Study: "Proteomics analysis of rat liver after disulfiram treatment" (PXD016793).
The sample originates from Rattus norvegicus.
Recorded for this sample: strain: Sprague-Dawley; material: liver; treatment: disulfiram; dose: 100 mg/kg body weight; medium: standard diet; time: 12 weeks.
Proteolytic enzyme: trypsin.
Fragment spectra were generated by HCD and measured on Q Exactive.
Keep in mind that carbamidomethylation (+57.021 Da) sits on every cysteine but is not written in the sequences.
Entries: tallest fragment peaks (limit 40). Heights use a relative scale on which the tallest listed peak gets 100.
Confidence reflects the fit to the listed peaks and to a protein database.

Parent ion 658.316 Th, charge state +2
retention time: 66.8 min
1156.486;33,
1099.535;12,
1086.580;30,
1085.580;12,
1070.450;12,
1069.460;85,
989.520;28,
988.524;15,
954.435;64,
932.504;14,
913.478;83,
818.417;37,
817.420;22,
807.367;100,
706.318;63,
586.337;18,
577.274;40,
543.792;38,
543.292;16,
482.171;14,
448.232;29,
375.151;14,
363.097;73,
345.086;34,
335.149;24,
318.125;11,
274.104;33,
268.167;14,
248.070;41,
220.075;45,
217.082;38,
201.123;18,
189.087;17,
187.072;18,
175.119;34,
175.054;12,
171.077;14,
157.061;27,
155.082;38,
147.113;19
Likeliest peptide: TDGEPTEGPWVK [0.90]
Elemental formula: C58H86N14O21 | Explained intensity: 20% | Bond coverage: 6 of 11 | Source protein: IQ motif containing GTPase activating protein 2 (Iqgap2, A0A8I6AM38) | Protein positions: 591-602 | Protein's organism: Rattus norvegicus | Neutral mass: 1314.617 Da | Order taken from the database: T1-D2, P5-E7, G8-W10
Marked peaks: 147.11 = y1, 189.09 = a2, 217.08 = b2, 274.10 = b3, 448.23 = y8-H2O++, 586.34 = y5, 913.48 = y8, 1070.45 = b10, 1099.54 = y10
Looks chimeric with: CSDFTEEICR/2 at m/z 658.77, with 175.12 = y1, 248.07 = b2, 335.15 = y2, 363.10 = b3, 577.27 = y4, 706.32 = y5, 807.37 = y6, 954.44 = y7, 1069.46 = y8